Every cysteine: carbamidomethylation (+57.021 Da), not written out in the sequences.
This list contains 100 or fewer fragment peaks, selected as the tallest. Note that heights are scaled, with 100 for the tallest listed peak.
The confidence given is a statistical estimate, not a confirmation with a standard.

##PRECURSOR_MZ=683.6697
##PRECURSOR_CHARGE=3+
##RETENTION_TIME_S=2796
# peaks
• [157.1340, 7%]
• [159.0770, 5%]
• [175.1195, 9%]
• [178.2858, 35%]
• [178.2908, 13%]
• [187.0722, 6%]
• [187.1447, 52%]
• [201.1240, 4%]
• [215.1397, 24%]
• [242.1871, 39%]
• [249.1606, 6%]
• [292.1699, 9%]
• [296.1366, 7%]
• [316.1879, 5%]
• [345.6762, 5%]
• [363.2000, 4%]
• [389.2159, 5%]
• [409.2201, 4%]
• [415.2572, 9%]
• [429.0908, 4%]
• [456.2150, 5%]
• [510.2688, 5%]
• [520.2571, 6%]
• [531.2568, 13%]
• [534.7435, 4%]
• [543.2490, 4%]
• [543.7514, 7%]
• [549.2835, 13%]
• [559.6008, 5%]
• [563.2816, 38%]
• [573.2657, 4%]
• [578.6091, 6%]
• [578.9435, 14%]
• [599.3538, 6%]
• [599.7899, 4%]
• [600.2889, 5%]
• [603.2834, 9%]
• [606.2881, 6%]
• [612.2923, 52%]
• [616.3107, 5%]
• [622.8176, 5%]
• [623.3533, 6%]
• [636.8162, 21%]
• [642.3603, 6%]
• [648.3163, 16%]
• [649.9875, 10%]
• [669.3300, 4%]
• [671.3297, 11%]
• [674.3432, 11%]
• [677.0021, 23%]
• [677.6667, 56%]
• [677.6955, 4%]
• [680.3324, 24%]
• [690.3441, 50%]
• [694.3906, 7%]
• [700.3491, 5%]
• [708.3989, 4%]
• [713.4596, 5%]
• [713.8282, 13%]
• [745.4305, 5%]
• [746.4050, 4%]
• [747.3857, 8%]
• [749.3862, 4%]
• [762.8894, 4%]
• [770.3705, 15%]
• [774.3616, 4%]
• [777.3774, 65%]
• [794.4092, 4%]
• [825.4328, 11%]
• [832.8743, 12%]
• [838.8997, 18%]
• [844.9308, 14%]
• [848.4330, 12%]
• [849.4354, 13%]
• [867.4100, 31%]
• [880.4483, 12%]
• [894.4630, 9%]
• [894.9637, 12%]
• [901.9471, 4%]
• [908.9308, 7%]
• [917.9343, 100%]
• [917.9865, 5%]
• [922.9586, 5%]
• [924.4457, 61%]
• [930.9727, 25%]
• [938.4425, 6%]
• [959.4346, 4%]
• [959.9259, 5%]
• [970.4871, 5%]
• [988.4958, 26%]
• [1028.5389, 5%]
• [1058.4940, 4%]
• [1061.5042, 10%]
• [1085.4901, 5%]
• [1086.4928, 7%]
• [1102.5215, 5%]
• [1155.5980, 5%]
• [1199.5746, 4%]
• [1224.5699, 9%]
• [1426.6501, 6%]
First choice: TLTGHLAMYHFSPTETSR (secure)
Formula: C90H137N25O28S
Calculated mass: 2047.9786 Da
Precursor mass error: +4.2 ppm
Share of listed intensity explained: 60%
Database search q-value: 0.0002
Protein's organism: Escherichia coli
Neutral mass: 2047.987 Da
Labelled peaks: y16^2 = 917.9343 | y7 = 777.3774 | y8 = 924.4457 | precursor-18^3 = 677.6667 | y16^3 = 612.2923 | a2 = 187.1447 | y6 = 690.3441 | b10^2 = 563.2816 | y15^2 = 867.4100 | b9 = 988.4958 | b12^2 = 680.3324 | b2 = 215.1397 | b11^2 = 636.8162 | y14^2 = 838.8997 | y13^2 = 770.3705 | y12^2 = 713.8282 | y9^2 = 531.2568 | b8 = 825.4328 | b12-18^2 = 671.3297 | y9 = 1061.5042 | y17^3 = 649.9875 | y1 = 175.1195 | y10 = 1224.5699 | b7 = 694.3906 | internal-TGH = 296.1366 | y16-18^2 = 908.9308 | y12 = 1426.6501 | b6 = 623.3533 | y15^3 = 578.6091 | b5 = 510.2688 | b3 = 316.1879 | b9-18 = 970.4871 | y6^2 = 345.6762 | internal-TG = 159.0770 | y3 = 363.2000 | internal-LTGH = 409.2201

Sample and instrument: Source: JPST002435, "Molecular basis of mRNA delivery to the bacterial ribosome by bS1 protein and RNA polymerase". This one is from Escherichia coli. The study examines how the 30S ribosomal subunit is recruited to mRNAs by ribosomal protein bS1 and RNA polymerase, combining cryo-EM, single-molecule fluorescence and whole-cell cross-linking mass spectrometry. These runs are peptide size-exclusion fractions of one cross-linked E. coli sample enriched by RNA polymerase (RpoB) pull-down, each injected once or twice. Recorded for this sample: fraction: peptide SEC fraction 9. The peptides result from digestion with trypsin. The instrument was Orbitrap Fusion Lumos, and the fragmentation method was HCD.